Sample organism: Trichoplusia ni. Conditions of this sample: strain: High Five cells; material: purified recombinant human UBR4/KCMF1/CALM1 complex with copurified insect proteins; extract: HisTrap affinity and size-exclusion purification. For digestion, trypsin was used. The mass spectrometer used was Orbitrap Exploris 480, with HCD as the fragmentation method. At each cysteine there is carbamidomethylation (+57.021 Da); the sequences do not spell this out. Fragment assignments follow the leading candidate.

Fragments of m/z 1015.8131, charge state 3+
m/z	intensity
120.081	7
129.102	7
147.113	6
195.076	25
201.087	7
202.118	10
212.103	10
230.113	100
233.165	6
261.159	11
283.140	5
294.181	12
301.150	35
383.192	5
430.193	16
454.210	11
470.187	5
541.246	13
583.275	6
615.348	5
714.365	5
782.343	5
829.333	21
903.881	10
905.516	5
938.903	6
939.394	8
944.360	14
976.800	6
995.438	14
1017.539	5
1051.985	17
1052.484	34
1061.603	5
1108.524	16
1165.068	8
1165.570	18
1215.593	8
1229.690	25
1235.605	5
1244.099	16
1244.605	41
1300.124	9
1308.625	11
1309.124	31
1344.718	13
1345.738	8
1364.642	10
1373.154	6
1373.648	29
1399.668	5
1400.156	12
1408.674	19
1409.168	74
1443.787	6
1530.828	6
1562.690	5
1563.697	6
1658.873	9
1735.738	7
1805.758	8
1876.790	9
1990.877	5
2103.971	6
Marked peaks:
147.113 y1
294.181 y2
454.210 y3
541.246 y4
829.333 y6
944.360 y7
1805.758 y15
1876.790 y16
938.903 y16²⁺
995.438 y17²⁺
1051.985 y18²⁺
1108.524 y19²⁺
1165.068 y20²⁺
1215.593 y21²⁺
1244.099 y22²⁺
1308.625 y23²⁺
1373.154 y24²⁺
1408.674 y25²⁺
230.113 b2
301.150 b3
430.193 b4
129.102 y1-H2O
1364.642 y24-NH3²⁺
1399.668 y25-H2O²⁺
1400.156 y25-NH3²⁺
212.103 b2-H2O
283.140 b3-H2O
202.118 a2
201.087 int. AE
233.165 int. LF-CO
261.159 int. LF
120.081 imm. F
1052.484 y18²⁺ isotope
1165.570 y20²⁺ isotope
1244.605 y22²⁺ isotope
1309.124 y23²⁺ isotope
Interpretation: TQAEEGTLIILAAGDRSLFDDCQSCFK, probability 0.99
Bond coverage: 17 of 26 | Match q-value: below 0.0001 | From protein: Cytokine-like nuclear factor N-PAC (LOC113502935, A0A7E5WIG1) | Protein's organism: Trichoplusia ni